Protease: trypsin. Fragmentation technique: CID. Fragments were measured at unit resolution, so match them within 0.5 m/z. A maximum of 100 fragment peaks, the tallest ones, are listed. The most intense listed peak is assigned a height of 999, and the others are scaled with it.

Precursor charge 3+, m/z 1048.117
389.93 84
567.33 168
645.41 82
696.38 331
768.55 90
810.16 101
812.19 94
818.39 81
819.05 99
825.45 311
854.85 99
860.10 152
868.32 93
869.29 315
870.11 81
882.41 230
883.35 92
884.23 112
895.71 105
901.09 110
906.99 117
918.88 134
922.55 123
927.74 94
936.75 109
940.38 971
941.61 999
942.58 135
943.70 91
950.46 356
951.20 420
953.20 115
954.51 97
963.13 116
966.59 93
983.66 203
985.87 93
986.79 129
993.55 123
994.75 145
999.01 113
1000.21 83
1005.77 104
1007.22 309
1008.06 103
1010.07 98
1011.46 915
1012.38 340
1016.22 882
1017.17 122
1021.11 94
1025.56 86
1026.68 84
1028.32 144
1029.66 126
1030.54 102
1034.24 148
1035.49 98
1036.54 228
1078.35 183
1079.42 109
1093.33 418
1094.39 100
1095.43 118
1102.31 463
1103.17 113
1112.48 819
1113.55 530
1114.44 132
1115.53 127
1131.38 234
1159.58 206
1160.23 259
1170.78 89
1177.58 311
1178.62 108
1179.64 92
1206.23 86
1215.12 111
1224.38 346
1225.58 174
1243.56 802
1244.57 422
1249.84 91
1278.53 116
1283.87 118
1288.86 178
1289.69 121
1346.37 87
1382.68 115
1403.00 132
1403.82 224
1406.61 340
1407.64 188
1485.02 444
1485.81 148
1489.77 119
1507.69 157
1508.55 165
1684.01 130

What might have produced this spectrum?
{"VDHTDAENPVVTDEITYMTADEEDNYR": "99%"}

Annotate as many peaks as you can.
mz,ion
567.33,y4
696.38,y5 +E
825.45,y6 +E
940.38,y7 +D
1011.46,y8 +A
1112.48,y9 +T
1243.56,y10 +M
1406.61,y11 +Y
1507.69,y12 +T
983.66,y16 2+
1131.38,y19 2+ +PVV
882.41,b8
1177.58,b11 +PVV
818.39,b15 2+
869.29,b16 2+ +T
950.46,b17 2+ +Y
1016.22,b18 2+ +M
1102.31,b20 2+ +TA
1224.38,b22 2+ +DE
1288.86,b23 2+ +E
1346.37,b24 2+ +D
1485.02,b26 2+ +NY
1095.43,y9-NH3
860.10,b16-H2O 2+
941.61,b17-H2O 2+
1007.22,b18-H2O 2+
1215.12,b22-H2O 2+
1159.58,b21 2+ or b11-H2O
883.35,b8 isotope
1012.38,y8 isotope
1113.55,y9 isotope
1178.62,b11 isotope
1244.57,y10 isotope
1407.64,y11 isotope
1508.55,y12 isotope

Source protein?
DNA-directed RNA polymerase subunit beta (rpoB, A0A1M5ZRY5, Butyrivibrio fibrisolvens), residues 577 to 603.

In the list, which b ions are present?
b8, b11, b15, b16, b17, b18, b20, b22, b23, b24 and b26.

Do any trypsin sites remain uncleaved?
Missed sites: 0.